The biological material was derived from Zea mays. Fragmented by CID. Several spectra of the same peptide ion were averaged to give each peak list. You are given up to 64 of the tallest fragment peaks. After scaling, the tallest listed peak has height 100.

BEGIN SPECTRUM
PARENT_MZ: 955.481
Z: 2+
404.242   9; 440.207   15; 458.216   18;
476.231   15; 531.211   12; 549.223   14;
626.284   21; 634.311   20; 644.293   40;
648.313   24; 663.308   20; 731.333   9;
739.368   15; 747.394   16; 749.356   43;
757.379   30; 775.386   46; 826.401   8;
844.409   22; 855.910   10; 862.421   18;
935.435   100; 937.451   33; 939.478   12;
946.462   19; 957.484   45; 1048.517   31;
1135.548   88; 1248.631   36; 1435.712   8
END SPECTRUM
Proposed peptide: ISSSTWLSIWTDEGSLK
Match confidence: confident
Runners-up: none
Mods: none
Calculated monoisotopic mass: 1908.9469 Da
Explained intensity: 75%
Bonds covered: 8 of 16
Residues the ladder does not order: I1-T5, D12-E13, G14-K17
Fragment annotation:
- 935.435: y8
- 1135.548: y10
- 775.386: b7
- 957.484: b9-H2O
- 749.356: y7
- 644.293: b6-H2O
- 1248.631: y11
- 1048.517: y9
- 757.379: b7-H2O
- 648.313: y6
- 844.409: b8-H2O
- 946.462: parent-H2O(2+)
- 458.216: b5-H2O
- 862.421: b8
- 747.394: a7
- 476.231: b5
- 404.242: y4